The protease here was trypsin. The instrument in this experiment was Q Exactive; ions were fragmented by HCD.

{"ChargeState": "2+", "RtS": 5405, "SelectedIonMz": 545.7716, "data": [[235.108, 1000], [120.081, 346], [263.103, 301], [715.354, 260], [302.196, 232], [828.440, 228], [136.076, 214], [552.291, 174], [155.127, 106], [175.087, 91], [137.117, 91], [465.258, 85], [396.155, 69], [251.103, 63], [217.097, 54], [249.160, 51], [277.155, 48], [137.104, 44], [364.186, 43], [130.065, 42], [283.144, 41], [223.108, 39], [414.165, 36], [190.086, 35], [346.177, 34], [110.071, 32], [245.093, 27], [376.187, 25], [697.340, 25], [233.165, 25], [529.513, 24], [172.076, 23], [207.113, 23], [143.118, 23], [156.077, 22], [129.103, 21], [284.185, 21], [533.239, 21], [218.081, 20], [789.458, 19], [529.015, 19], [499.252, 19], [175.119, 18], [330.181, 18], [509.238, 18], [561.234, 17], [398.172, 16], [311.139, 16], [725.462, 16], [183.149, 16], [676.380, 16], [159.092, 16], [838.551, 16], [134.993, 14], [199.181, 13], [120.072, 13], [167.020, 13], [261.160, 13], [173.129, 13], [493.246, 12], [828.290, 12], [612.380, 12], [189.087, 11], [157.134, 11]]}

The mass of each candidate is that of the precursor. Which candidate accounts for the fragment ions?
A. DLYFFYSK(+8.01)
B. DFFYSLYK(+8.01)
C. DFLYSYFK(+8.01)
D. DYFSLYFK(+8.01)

Candidate C, DFLYSYFK(+8.01). In terms of matched b and y ions, the counts are 2 for A, 3 for B, 8 for C and 3 for D.

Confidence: high
What each peak is: 120.081 (imm(F)), 136.076 (imm(Y)), 137.117 (y1-H2O), 155.127 (y1), 223.108 (internal-YS-CO), 233.165 (internal-FL-CO), 235.108 (a2), 245.093 (b2-H2O), 249.160 (internal-LY-CO), 251.103 (internal-YS), 261.160 (internal-FL), 263.103 (b2), 277.155 (internal-LY), 283.144 (internal-YF-CO), 284.185 (y2-H2O), 302.196 (y2), 311.139 (internal-YF), 346.177 (internal-LYS-H2O), 364.186 (internal-LYS), 376.187 (b3), 396.155 (internal-YSY-H2O), 398.172 (internal-SYF), 414.165 (internal-YSY), 465.258 (y3), 552.291 (y4), 561.234 (internal-YSYF), 697.340 (y5-H2O), 715.354 (y5), 828.440 (y6)